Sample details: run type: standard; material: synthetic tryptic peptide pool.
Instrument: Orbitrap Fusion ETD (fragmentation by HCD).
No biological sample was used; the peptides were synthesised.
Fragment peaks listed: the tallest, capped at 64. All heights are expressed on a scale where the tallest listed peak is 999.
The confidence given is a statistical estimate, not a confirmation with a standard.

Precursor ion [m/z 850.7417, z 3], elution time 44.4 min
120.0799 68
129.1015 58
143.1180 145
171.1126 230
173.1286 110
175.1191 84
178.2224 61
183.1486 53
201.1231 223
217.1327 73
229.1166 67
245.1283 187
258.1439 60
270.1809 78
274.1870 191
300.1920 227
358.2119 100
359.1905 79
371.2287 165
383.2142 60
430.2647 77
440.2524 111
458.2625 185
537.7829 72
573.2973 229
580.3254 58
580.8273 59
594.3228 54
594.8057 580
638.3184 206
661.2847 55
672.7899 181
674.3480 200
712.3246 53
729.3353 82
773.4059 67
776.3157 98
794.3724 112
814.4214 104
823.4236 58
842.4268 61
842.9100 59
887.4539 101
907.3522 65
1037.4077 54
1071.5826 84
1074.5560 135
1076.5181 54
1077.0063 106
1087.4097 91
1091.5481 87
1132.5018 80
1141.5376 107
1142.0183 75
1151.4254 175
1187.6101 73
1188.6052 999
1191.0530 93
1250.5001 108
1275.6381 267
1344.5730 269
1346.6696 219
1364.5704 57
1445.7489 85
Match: AVVESQAFKNILVDEMDMM[Oxidation]HAR (toss-up, 55%); or AVVESQAFKNILVDEMDM[Oxidation]MHAR (toss-up, 45%)
Interpreted peaks, taking the likeliest candidate: y1 +R 175.1191, y3 +HA 383.2142, y5 +MM[Oxidation] 661.2847, y6 +D 776.3157, y7 +M 907.3522, y9 +DE 1151.4254, y10 +V 1250.5001, b2 +AV 171.1126, b3 +V 270.1809, b10 1074.5560, b10++ 537.7829, b11++ +I 594.3228, y6-CH4SO 712.3246, y19-NH3++ 1132.5018, a2 143.1180, immonium F 120.0799